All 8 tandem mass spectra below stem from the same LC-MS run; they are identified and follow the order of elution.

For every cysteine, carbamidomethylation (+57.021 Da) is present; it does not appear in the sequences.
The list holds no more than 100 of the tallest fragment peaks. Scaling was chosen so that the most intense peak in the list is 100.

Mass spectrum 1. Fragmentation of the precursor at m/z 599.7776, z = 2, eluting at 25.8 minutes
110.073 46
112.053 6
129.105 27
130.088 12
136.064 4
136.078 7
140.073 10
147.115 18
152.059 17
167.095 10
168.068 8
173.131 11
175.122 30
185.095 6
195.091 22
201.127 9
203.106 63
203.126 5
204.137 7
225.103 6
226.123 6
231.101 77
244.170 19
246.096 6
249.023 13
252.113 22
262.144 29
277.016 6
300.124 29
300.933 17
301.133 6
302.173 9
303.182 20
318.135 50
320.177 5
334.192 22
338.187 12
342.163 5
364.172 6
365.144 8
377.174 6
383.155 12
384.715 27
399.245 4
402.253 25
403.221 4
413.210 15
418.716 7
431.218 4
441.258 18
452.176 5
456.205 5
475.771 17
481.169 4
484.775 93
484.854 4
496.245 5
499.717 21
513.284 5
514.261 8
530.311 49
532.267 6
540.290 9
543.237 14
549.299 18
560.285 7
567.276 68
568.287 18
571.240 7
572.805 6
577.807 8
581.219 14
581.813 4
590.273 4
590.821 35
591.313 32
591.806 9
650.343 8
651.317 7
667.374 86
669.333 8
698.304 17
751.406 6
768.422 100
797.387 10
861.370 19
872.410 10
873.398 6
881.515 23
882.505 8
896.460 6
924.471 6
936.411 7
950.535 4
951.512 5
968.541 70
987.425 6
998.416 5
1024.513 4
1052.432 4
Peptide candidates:
#1 LSHYGNYCGK | very likely
Labelled peaks:
147.115  y1
204.137  y2
364.172  y3
698.304  y6
861.370  y7
998.416  y8
499.717  y8^2+
543.237  y9^2+
201.127  b2
338.187  b3
1052.432  b9
129.105  y1-H2O
130.088  y1-NH3
320.177  b3-H2O
173.131  a2
110.073  imm. H
136.078  imm. Y
Probable second peptide in the scan: TESLTHQVQR (2+), giving y1 175.122, b2 231.101, y2 303.182, b3 318.135, y3 402.253, b4 431.218, y4 530.311, b5 532.267, y5 667.374, b6 669.333, y6 768.422, b7 797.387, b8 896.460, y8 968.541

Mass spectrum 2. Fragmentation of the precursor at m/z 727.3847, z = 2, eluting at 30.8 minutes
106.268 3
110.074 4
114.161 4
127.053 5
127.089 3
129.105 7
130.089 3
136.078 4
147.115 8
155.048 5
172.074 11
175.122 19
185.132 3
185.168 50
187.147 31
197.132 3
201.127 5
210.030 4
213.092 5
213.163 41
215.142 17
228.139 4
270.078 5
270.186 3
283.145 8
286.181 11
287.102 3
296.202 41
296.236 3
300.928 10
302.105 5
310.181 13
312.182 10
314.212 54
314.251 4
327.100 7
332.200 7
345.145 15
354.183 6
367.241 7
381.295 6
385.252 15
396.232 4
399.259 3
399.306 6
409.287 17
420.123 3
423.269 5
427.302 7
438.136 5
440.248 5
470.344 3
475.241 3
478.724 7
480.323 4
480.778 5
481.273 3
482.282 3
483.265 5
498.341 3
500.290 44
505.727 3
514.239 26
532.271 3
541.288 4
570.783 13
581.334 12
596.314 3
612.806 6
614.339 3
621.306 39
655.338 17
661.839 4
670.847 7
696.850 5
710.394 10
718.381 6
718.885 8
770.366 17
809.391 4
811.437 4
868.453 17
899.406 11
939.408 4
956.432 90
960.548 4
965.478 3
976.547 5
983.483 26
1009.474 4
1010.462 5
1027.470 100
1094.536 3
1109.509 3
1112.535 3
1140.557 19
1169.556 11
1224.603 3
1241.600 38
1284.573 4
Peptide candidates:
#1 IVTIAGEDNTQHR | near certain
Labelled peaks:
175.122  y1
312.182  y2
541.288  y4
655.338  y5
770.366  y6
899.406  y7
956.432  y8
478.724  y8^2+
1027.470  y9
514.239  y9^2+
1140.557  y10
570.783  y10^2+
1241.600  y11
621.306  y11^2+
670.847  y12^2+
213.163  b2
314.212  b3
427.302  b4
498.341  b5
939.408  y8-NH3
505.727  y9-NH3^2+
661.839  y12-H2O^2+
296.202  b3-H2O
409.287  b4-H2O
480.323  b5-H2O
185.168  a2
470.344  a5
718.381  precursor-H2O^2+
185.132  int IA
187.147  int TI-CO
197.132  int TI-H2O
201.127  int VT
215.142  int TI
286.181  int TIA
302.105  int GED
385.252  int VTIA
110.074  imm. H
718.885  precursor-H2O^2+ 13C

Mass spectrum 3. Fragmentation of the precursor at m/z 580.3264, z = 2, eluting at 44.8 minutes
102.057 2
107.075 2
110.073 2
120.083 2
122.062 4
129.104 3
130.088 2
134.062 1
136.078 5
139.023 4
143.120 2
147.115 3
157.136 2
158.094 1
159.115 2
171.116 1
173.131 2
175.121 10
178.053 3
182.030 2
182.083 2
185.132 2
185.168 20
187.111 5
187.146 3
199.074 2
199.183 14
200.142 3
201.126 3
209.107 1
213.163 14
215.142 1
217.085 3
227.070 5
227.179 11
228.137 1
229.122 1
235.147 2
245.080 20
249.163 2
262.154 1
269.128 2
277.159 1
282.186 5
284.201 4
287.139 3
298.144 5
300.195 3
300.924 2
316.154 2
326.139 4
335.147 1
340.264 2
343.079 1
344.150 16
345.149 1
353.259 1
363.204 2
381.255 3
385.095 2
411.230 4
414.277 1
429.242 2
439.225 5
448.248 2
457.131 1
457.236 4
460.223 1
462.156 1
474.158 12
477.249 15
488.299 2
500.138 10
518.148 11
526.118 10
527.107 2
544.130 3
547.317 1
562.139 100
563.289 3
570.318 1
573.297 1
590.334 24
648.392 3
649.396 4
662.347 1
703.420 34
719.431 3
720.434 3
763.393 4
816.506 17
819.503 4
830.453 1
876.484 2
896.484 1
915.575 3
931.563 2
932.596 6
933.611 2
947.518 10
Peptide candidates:
#1 EDVILINTSR | near certain
Labelled peaks:
175.121  y1
262.154  y2
363.204  y3
477.249  y4
590.334  y5
703.420  y6
816.506  y7
915.575  y8
245.080  b2
344.150  b3
457.236  b4
570.318  b5
158.094  y1-NH3
460.223  y4-NH3
227.070  b2-H2O
326.139  b3-H2O
439.225  b4-H2O
102.057  a1
217.085  a2
316.154  a3
429.242  a4
340.264  int ILI

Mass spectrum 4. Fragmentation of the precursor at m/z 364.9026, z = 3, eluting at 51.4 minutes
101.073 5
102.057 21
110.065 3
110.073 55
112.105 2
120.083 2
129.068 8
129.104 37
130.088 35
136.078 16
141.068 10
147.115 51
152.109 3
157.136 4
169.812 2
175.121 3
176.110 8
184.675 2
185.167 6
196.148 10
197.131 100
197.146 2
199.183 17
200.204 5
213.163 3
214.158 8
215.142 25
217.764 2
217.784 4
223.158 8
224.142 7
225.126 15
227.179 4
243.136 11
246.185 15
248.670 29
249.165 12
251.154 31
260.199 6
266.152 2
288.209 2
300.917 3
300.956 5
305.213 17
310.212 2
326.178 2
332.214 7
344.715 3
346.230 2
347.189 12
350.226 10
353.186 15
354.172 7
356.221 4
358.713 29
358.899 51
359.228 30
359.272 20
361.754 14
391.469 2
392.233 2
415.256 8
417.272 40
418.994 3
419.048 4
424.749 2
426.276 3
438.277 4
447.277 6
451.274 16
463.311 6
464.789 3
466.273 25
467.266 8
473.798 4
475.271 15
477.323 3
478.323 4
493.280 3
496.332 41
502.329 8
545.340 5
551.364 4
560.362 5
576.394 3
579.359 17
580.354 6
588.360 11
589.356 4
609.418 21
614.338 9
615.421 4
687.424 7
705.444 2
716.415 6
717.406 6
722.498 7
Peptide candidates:
#1 QLELLHLVK | near certain
Labelled peaks:
147.115  y1
246.185  y2
359.272  y3
496.332  y4
248.670  y4^2+
609.418  y5
305.213  y5^2+
722.498  y6
361.754  y6^2+
426.276  y7^2+
473.798  b8^2+
129.104  y1-H2O
130.088  y1-NH3
478.323  y4-H2O
417.272  y7-H2O^2+
224.142  b2-H2O
225.126  b2-NH3
353.186  b3-H2O
354.172  b3-NH3
466.273  b4-H2O
579.359  b5-H2O
716.415  b6-H2O
717.406  b6-NH3
358.713  b6-H2O^2+
415.256  b7-H2O^2+
464.789  b8-H2O^2+
101.073  a1
214.158  a2
358.899  precursor-H2O^3+
359.228  precursor-NH3^3+
185.167  int LV-CO
199.183  int LL-CO
213.163  int LV
215.142  int LE-CO
223.158  int LH-CO
227.179  int LL
243.136  int LE
251.154  int LH
350.226  int HLV
356.221  int LEL
463.311  int LHLV
477.323  int LLHL
102.057  imm. E
110.073  imm. H

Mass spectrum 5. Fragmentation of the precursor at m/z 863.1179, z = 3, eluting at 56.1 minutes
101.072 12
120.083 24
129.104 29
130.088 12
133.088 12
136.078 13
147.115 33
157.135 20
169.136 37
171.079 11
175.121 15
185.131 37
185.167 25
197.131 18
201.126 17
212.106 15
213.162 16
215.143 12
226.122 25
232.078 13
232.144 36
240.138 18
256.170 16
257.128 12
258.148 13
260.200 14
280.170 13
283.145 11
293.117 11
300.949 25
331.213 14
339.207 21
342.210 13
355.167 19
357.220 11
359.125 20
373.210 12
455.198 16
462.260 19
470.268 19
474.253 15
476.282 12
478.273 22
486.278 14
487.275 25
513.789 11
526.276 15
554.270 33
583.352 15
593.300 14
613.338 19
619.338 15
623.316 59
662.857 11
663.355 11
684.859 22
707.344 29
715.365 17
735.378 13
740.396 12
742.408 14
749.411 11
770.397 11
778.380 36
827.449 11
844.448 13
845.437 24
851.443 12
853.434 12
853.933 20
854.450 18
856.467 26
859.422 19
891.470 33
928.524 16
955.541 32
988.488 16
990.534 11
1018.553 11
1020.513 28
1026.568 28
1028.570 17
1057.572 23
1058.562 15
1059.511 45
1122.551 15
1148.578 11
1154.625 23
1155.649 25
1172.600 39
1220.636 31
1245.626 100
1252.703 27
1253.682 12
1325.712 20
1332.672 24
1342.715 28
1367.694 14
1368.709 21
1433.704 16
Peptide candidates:
#1 KGEGIGTVNVAQTSPQELANMMVGR | near certain
Labelled peaks:
175.121  y1
232.144  y2
331.213  y3
462.260  y4
593.300  y5
707.344  y6
778.380  y7
891.470  y8
1020.513  y9
1148.578  y10
1245.626  y11
623.316  y11^2+
1332.672  y12
1433.704  y13
856.467  b9
955.541  b10
478.273  b10^2+
1026.568  b11
513.789  b11^2+
1154.625  b12
1342.715  b14
355.167  b4-NH3
619.338  b13-H2O^2+
662.857  b14-H2O^2+
663.355  b14-NH3^2+
240.138  int GTV-H2O
258.148  int GTV
101.072  imm. Q

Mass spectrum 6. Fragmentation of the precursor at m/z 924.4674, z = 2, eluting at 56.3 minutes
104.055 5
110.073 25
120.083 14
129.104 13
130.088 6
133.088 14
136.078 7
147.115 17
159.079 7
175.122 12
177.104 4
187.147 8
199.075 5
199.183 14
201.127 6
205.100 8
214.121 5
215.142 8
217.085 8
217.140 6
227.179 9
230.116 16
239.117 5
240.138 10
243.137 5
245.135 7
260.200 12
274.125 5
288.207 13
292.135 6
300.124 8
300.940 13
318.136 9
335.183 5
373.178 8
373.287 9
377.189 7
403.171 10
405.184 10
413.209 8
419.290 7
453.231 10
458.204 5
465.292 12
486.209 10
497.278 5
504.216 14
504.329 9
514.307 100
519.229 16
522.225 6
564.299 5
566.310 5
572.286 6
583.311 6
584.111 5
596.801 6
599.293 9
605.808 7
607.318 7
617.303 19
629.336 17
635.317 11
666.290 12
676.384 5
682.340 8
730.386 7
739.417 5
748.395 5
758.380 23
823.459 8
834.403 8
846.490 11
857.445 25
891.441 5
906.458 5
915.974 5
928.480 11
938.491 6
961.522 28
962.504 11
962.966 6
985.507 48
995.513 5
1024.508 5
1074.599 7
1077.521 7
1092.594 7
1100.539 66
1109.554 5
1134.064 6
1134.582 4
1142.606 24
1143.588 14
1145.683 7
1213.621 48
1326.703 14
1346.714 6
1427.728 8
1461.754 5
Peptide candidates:
#1 GFSETLLDGAVEDPELR | near certain
Labelled peaks:
175.122  y1
288.207  y2
514.307  y4
629.336  y5
758.380  y6
857.445  y7
928.480  y8
985.507  y9
1100.539  y10
1213.621  y11
607.318  y11^2+
1326.703  y12
205.100  b2
292.135  b3
522.225  b5
635.317  b6
748.395  b7
497.278  y4-NH3
274.125  b3-H2O
403.171  b4-H2O
504.216  b5-H2O
617.303  b6-H2O
730.386  b7-H2O
177.104  a2
187.147  int TL-CO
199.075  int SE-H2O
199.183  int LL-CO
215.142  int TL
217.085  int SE
227.179  int LL
243.137  int EL
300.124  int SET-H2O
318.136  int SET
120.083  imm. F

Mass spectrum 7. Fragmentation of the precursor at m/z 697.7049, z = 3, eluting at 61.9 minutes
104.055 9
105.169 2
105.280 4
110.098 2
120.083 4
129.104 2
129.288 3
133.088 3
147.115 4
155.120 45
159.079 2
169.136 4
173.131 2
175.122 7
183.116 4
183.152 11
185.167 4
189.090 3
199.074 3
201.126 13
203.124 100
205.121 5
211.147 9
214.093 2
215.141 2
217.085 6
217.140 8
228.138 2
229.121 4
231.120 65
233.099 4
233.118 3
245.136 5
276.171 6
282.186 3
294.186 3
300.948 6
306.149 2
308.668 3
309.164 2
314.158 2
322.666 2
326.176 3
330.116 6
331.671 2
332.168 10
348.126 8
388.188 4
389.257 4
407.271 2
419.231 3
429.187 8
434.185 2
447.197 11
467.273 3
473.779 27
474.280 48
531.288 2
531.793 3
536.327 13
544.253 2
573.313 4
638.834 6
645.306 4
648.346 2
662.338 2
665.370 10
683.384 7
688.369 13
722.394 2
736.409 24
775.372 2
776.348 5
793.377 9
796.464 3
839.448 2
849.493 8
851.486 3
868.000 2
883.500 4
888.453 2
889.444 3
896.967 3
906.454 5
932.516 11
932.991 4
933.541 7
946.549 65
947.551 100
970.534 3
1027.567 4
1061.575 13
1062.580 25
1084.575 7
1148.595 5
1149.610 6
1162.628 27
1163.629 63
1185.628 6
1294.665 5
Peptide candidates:
#1 QADHPIMITGGSSIFELFK | very likely
Labelled peaks:
147.115  y1
294.186  y2
407.271  y3
683.384  y5
796.464  y6
883.500  y7
970.534  y8
1027.567  y9
1084.575  y10
1185.628  y11
662.338  b6
331.671  b6^2+
793.377  b7
906.454  b8
129.104  y1-H2O
389.257  y3-H2O
665.370  y5-H2O
434.185  b4-H2O
645.306  b6-NH3
322.666  b6-H2O^2+
775.372  b7-H2O
776.348  b7-NH3
388.188  b7-H2O^2+
888.453  b8-H2O
889.444  b8-NH3
104.055  imm. M
120.083  imm. F

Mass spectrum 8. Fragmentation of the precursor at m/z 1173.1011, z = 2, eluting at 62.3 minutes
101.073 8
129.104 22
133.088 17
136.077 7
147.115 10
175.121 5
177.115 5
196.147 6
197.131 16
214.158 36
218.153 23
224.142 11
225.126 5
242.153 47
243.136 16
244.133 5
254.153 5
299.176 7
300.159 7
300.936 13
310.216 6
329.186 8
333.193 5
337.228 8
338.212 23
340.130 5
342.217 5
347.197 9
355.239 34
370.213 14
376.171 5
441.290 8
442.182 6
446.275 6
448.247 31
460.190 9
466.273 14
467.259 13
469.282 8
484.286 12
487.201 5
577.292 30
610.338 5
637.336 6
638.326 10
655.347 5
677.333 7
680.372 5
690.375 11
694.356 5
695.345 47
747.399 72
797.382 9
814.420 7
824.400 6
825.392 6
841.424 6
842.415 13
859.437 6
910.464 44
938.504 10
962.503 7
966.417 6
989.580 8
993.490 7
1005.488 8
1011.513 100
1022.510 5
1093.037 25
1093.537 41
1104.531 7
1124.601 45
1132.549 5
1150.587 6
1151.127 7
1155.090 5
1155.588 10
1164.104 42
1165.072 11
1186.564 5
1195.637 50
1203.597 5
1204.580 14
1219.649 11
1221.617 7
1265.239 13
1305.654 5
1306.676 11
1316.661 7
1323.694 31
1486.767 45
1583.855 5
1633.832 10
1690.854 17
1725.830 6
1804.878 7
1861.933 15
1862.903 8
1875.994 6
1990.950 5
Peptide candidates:
#1 QLLEGNGFYQAITYGLETEAK | near certain
Labelled peaks:
147.115  y1
218.153  y2
347.197  y3
448.247  y4
577.292  y5
690.375  y6
747.399  y7
910.464  y8
1011.513  y9
1124.601  y10
1195.637  y11
1323.694  y12
1486.767  y13
1633.832  y14
1690.854  y15
1861.933  y17
1990.950  y18
242.153  b2
355.239  b3
484.286  b4
655.347  b6
859.437  b8
1022.510  b9
1221.617  b11
129.104  y1-H2O
329.186  y3-H2O
1306.676  y12-NH3
224.142  b2-H2O
225.126  b2-NH3
337.228  b3-H2O
338.212  b3-NH3
466.273  b4-H2O
467.259  b4-NH3
637.336  b6-H2O
638.326  b6-NH3
694.356  b7-H2O
695.345  b7-NH3
841.424  b8-H2O
842.415  b8-NH3
1005.488  b9-NH3
1132.549  b10-H2O
1203.597  b11-H2O
1204.580  b11-NH3
101.073  a1
214.158  a2
1164.104  precursor-H2O^2+
243.136  int LE
300.159  int LEG
136.077  imm. Y

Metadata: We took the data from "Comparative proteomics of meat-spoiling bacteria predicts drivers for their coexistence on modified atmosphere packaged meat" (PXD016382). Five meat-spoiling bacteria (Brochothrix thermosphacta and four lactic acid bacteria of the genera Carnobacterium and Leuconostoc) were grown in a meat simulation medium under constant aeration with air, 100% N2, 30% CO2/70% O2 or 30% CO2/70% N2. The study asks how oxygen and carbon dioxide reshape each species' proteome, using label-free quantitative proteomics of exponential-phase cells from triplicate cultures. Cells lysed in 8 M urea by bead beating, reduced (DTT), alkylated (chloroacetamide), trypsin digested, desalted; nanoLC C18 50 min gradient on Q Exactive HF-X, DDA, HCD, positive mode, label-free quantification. Sample conditions: material: bacterial cells; medium: meat simulation medium; time: exponential growth phase. The proteins were cleaved with trypsin. Data were collected with HCD fragmentation on Q Exactive HF-X.